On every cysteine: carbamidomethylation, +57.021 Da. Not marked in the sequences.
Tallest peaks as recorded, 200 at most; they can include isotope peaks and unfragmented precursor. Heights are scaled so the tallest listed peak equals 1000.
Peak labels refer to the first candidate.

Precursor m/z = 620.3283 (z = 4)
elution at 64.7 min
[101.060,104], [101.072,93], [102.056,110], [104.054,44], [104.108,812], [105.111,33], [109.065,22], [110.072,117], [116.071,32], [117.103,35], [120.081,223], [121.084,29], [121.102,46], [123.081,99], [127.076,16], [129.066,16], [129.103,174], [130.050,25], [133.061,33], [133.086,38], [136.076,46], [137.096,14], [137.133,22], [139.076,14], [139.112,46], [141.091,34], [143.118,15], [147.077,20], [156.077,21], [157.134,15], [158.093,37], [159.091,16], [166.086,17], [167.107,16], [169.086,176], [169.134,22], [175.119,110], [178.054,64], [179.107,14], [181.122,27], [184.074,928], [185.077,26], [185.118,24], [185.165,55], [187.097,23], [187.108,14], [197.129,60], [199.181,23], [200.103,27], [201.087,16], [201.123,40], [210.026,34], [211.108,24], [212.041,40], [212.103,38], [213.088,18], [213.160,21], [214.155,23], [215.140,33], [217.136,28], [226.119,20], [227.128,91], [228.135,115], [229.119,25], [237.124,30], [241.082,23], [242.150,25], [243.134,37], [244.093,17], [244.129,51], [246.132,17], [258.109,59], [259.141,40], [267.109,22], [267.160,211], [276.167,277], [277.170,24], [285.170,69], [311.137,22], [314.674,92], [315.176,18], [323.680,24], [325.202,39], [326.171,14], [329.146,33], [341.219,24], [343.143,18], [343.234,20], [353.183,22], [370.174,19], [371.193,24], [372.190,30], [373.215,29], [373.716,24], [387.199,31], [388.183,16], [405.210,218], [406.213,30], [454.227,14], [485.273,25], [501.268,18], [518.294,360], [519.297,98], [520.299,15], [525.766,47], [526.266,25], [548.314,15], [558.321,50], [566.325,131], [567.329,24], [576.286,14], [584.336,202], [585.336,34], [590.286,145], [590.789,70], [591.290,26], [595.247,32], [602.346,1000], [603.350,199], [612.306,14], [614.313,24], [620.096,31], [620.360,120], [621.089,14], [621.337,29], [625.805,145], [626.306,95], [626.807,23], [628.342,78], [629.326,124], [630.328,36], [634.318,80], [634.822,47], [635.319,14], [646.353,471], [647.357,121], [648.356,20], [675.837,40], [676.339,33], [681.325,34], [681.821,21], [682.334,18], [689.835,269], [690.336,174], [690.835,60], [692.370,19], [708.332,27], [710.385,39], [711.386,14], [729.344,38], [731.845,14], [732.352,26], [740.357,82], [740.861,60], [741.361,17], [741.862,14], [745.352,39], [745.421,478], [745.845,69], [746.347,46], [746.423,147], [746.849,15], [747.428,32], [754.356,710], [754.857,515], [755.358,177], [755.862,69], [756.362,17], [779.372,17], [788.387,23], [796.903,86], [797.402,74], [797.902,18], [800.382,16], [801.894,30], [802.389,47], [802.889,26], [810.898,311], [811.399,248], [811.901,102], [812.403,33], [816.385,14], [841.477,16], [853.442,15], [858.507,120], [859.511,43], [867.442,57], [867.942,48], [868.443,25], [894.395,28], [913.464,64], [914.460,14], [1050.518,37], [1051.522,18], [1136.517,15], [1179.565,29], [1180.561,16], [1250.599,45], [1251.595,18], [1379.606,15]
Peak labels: 175.119 y1, 276.167 y2, 405.210 y3, 518.294 y4, 646.353 y5, 323.680 y5^2, 745.421 y6, 373.215 y6^2, 858.507 y7, 244.129 b2, 372.190 b3, 485.273 b4, 614.313 b5, 729.344 b6, 800.382 b7, 913.464 b8, 1050.518 b9, 525.766 b9^2, 1179.565 b10, 590.286 b10^2, 1250.599 b11, 625.805 b11^2, 689.835 b12^2, 754.356 b13^2, 810.898 b14^2, 867.442 b15^2, 158.093 y1-NH3, 259.141 y2-NH3, 387.199 y3-H2O, 388.183 y3-NH3, 501.268 y4-NH3, 628.342 y5-H2O, 629.326 y5-NH3, 314.674 y5-H2O^2, 841.477 y7-NH3, 226.119 b2-H2O, 681.325 b12-NH3^2, 745.352 b13-H2O^2, 745.845 b13-NH3^2, 801.894 b14-H2O^2, 802.389 b14-NH3^2, 185.165 internal-IV-CO, 200.103 internal-AQ, 201.087 internal-EA, 213.160 internal-IV, 214.155 internal-QL-CO, 215.140 internal-LE-CO, 228.135 internal-VQ, 242.150 internal-QL, 243.134 internal-LE, 244.093 internal-DQ, 258.109 internal-QE, 267.109 internal-HE, 311.137 internal-EAQ-H2O, 329.146 internal-EAQ, 341.219 internal-IVQ, 353.183 internal-QLE-H2O, 371.193 internal-QLE, 101.072 immonium Q, 102.056 immonium E, 110.072 immonium H, 277.170 y2 13C, 315.176 y5-H2O^2 13C, 373.716 y6^2 13C, 406.213 y3 13C, 519.297 y4 13C, 520.299 y4 13C2, 526.266 b9^2 13C, 590.789 b10^2 13C, 591.290 b10^2 13C2, 626.306 b11^2 13C, 626.807 b11^2 13C2, 630.328 y5-NH3 13C, 647.357 y5 13C, 648.356 y5 13C2, 681.821 b12-NH3^2 13C, 690.336 b12^2 13C, 690.835 b12^2 13C2, 746.347 b13-NH3^2 13C, 746.423 y6 13C, 746.849 b13-NH3^2 13C2, 747.428 y6 13C2, 754.857 b13^2 13C, 755.358 b13^2 13C2, 755.862 b13^2 13C3, 802.889 b14-NH3^2 13C, 811.399 b14^2 13C, 811.901 b14^2 13C2, 812.403 b14^2 13C3, 859.511 y7 13C, 867.942 b15^2 13C, 868.443 b15^2 13C2, 914.460 b8 13C, 1051.522 b9 13C, 1180.561 b10 13C, 1251.595 b11 13C
Assignment: KDQLEDALHEAQELIVQLETR, probability 0.99
Modified residues: none; Formula: C106H176N30O38; Error: +3.2 ppm; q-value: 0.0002; Residues the ladder does not order: K1-D2

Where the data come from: Species sampled: Macrostomum lignano. Recorded for this sample: strain: DV1; material: tail tissue; extract: deglycosylated. The protease used was Lys-N. Note that the data were acquired on Q Exactive with HCD fragmentation.